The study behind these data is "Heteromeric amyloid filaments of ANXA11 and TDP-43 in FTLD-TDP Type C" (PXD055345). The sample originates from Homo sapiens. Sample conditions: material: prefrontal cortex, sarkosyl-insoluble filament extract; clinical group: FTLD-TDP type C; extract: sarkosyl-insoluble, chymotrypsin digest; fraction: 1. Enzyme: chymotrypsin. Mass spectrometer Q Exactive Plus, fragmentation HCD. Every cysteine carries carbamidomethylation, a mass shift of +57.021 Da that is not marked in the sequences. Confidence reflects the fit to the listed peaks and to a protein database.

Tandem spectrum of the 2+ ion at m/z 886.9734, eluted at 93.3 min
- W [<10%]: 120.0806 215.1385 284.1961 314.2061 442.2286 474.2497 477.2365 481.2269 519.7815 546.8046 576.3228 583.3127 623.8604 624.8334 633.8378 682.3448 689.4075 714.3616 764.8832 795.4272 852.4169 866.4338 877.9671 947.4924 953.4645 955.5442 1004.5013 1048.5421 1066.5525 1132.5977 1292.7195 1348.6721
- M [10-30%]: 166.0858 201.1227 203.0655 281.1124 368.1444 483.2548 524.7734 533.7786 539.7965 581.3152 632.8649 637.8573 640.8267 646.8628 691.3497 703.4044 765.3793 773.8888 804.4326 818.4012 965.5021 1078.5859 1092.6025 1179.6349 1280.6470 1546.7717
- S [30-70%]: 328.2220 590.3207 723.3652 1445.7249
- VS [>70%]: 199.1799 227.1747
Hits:
#1 LITPSEKSVHSLISDF 0.99
Modifications: none | Theoretical neutral mass: 1771.9356 Da | Mass error: -1.9 ppm | Cleavages seen: 12 of 15 | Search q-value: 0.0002 | Source protein: Syntaxin-binding protein 1 (STXBP1, P61764) | Residues: 76-91 | Organism: Homo sapiens | Order not shown by the fragments: S5-E6, S8-V9
Ion assignments: 120.0806 [F immonium], 166.0858 [y1], 199.1799 [a2], 201.1227 [int SL], 203.0655 [int SD], 215.1385 [int IT], 227.1747 [b2], 281.1124 [y2], 314.2061 [int SLI], 328.2220 [b3], 368.1444 [y3], 442.2286 [int PSEK], 481.2269 [y4], 546.8046 [b10 2+], 581.3152 [b11-H2O 2+], 590.3207 [b11 2+], 637.8573 [b12-H2O 2+], 646.8628 [b12 2+], 703.4044 [b13 2+], 714.3616 [y13-H2O 2+], 723.3652 [y13 2+], 764.8832 [y14-H2O 2+], 765.3793 [y14-NH3 2+], 773.8888 [y14 2+], 795.4272 [b15-H2O 2+], 804.4326 [b15 2+], 818.4012 [y7], 877.9671 [parent-H2O 2+], 955.5442 [b9], 1004.5013 [y9], 1092.6025 [b10], 1132.5977 [y10], 1179.6349 [b11], 1292.7195 [b12], 1348.6721 [y12], 1445.7249 [y13], 1546.7717 [y14]